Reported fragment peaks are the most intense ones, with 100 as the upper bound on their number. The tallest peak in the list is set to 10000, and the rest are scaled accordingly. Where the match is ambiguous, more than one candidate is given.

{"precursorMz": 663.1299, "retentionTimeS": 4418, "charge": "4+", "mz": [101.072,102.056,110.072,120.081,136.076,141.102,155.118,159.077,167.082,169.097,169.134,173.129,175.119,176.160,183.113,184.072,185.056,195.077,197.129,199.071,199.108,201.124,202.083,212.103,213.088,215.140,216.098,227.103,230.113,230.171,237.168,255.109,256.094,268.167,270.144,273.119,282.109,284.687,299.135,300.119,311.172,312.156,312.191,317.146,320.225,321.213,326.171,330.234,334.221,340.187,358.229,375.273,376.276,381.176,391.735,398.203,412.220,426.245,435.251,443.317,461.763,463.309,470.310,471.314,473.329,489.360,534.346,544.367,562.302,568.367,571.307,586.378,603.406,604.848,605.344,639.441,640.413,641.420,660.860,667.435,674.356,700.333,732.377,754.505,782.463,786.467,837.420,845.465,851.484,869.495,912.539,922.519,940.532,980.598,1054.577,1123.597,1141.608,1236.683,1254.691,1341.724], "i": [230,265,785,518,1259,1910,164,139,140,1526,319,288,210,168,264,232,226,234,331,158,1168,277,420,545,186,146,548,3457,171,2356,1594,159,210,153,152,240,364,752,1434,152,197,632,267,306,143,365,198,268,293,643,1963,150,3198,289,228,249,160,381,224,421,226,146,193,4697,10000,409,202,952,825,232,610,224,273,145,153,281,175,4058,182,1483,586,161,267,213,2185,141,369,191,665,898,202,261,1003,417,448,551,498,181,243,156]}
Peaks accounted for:
473.329	y2
471.314	b2
641.420	y4
227.103	PE internal
376.276	y1
230.171	cleaved tag
782.463	b5
358.229	b1
141.102	PA-CO internal
237.168	y2++
169.097	PA internal
667.435	b4
299.135	SQT-H2O internal
199.108	PE-CO internal
940.532	b7
544.367	y3
869.495	b6
851.484	b6-H2O
340.187	PEI internal
312.156	PVD internal
1123.597	b9-H2O
216.098	SQ internal
212.103	QT-H2O internal
1141.608	b9
1054.577	b8
443.317	a2
202.083	NS internal
980.598	y7
321.213	y4++
197.129	PV internal
169.134	PV-CO internal
317.146	SQT internal
173.129	SL-CO internal
639.441	a4
201.124	SL internal
330.234	a1
102.056	imm E
183.113	SL-H2O internal
922.519	b7-H2O
1254.691	b10
273.119	SAN internal
184.072	NS-H2O internal
568.367	b3
101.072	imm Q
754.505	y5
912.539	a7
326.171	VPE internal
1236.683	b10-H2O
230.113	QT internal
255.109	SAN-H2O internal
1341.724	b11
159.077	SA internal
Interpretation: (tmt)-QLPVDSANSLSQTVPEIPAPK(tmt) [almost certain]
Molecular formula: C112[13C]8H199N27[15N]2O37 | Calculated monoisotopic mass: 2648.4791 Da | Error: +4.3 ppm | Matched intensity: 80% | Bond coverage: 17 of 20 | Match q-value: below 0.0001 | Neutral mass: 2648.490 Da

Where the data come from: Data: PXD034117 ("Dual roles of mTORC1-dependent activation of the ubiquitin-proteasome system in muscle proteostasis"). The biological material was derived from Mus musculus. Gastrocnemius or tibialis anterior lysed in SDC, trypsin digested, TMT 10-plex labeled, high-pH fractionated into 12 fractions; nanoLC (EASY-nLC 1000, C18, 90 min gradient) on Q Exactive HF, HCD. The sample: material: skeletal muscle. Peptides were generated by digestion with trypsin. The peptides were measured on Q Exactive HF.